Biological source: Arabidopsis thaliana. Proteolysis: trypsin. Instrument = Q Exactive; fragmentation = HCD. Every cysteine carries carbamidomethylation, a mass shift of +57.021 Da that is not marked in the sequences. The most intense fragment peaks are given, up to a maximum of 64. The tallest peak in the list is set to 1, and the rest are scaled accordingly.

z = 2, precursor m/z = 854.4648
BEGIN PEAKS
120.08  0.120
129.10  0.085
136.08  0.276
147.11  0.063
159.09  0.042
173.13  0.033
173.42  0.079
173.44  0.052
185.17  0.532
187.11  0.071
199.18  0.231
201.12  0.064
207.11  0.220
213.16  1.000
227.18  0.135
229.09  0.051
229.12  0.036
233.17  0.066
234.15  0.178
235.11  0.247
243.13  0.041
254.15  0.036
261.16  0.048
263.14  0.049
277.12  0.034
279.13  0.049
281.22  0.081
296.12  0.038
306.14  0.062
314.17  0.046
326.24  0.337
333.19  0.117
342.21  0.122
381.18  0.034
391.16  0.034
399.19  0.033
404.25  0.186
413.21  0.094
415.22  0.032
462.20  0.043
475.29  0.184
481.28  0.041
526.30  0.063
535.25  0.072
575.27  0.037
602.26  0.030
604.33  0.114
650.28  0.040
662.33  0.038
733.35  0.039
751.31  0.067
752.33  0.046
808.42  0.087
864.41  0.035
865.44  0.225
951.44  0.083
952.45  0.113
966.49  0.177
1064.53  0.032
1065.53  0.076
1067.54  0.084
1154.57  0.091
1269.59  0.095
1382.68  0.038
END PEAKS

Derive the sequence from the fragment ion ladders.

Precursor at m/z 854.4648 and 2+, hence neutral mass 1706.915 Da.

y series (read from the C-terminus; start 19.018, water plus a proton):
y1 147.11: +128.09 = K
y2 234.15: +87.04 = S
y4 404.25: +170.10 = a gap that fits A + V, or G + L/I (order open)
y5 475.29: +71.04 = A
y6 604.33: +129.04 = E
y8 808.42: +204.09 = a gap that fits F + G (order open)
y9 865.44: +57.02 = G
y10 966.49: +101.05 = T
y11 1067.54: +101.05 = T
y12 1154.57: +87.03 = S
y13 1269.59: +115.02 = D
y14 1382.68: +113.09 = L/I
Step from the last y ion to MH+: 325.24 = a gap (residues unknown)

We read the b series from the N-terminus, starting from a proton (1.007):
b2 213.16: +212.15 = a gap that fits L/I + V (order open)
b3 326.24: +113.08 = L/I

The steps fix <gap 212.15>LLDSTTG<gap 204.09>EA<gap 170.10>SK, where a mass stands for residues that they leave open. I and L are not distinguished.

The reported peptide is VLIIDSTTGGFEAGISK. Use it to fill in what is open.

212.15 Da is VL, whose residues add up to 212.152.
204.09 Da is GF, whose residues add up to 204.090.
170.10 Da is GI, whose residues add up to 170.106.
Calculated mass 1706.909 Da; observed 1706.915 Da.

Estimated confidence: secure, 99%
Matched peaks: 120.08 = imm F | 129.10 = y1-H2O | 147.11 = y1 | 173.13 = int. IS-CO | 185.17 = a2 | 199.18 = int. LI-CO | 201.12 = int. IS | 213.16 = b2 | 227.18 = int. LI | 229.12 = int. ID | 234.15 = y2 | 277.12 = int. FE | 326.24 = b3 | 391.16 = int. GGFE | 404.25 = y4 | 475.29 = y5 | 604.33 = y6 | 808.42 = y8 | 865.44 = y9 | 966.49 = y10 | 1067.54 = y11 | 1154.57 = y12 | 1269.59 = y13 | 1382.68 = y14